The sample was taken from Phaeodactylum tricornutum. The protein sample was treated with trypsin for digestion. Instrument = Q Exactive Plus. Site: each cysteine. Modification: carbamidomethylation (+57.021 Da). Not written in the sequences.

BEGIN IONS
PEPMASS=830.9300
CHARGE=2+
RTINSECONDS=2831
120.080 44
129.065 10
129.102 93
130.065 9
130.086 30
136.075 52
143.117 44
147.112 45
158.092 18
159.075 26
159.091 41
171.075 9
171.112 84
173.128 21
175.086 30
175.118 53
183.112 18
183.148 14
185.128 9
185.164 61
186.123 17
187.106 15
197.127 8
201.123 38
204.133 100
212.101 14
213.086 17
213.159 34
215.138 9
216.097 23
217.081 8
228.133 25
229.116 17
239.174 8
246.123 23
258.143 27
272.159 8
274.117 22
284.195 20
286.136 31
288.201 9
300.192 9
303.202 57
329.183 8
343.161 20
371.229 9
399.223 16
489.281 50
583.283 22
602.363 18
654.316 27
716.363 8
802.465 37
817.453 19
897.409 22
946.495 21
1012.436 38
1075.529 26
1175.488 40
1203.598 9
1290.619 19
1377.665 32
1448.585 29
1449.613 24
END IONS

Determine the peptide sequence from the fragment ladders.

The precursor sits at m/z 830.9300 with charge 2+, so the neutral mass is 1659.845 Da.

y series from the C-terminal end, starting value H2O + H+ (19.018):
y1 147.112: +128.094 = K
y2 204.133: +57.021 = G
y3 303.202: +99.069 = V
y4 489.281: +186.079 = W
y5 602.363: +113.082 = L/I
y7 817.453: +215.090 = possibly N + T, or Q + S
y8 946.495: +129.042 = E
y9 1075.529: +129.034 = E
y10 1203.598: +128.069 = Q
y11 1290.619: +87.021 = S
y12 1377.665: +87.046 = S
MH+ minus the last y ion: 283.19 = a stretch of undetermined residues

b-ion series, N-terminus onward, starting at 1.007 (a proton):
b2 171.112: +170.105 = possibly A + V, or G + L/I
b3 284.195: +113.083 = L/I
b4 371.229: +87.034 = S

These steps get as far as [170.105]LSSQEE[215.090]LWVGK, leaving the gaps open. Any L could be I.

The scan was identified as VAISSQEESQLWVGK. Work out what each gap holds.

VA weighs 170.106, for the gap of 170.105.
SQ weighs 215.091, for the gap of 215.090.
The peptide's calculated mass is 1659.847 Da.

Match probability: 0.99
Interpreted peaks:
mz,ion
129.102,y1-H2O
130.086,y1-NH3
143.117,a2
147.112,y1
159.091,W immonium
171.112,b2
186.123,y2-H2O
187.106,y2-NH3
204.133,y2
272.159,int AIS
284.195,b3
303.202,y3
329.183,int SQL
371.229,b4
489.281,y4
602.363,y5
817.453,y7
946.495,y8
1075.529,y9
1203.598,y10
1290.619,y11
1377.665,y12
Likely co-fragmented peptide: LVSWYDNEAGYSTR, charge 2, m/z 830.88; its peaks: y1 175.118, b2 213.159, b3 300.192, y5 583.283, y6 654.316, y10 1175.488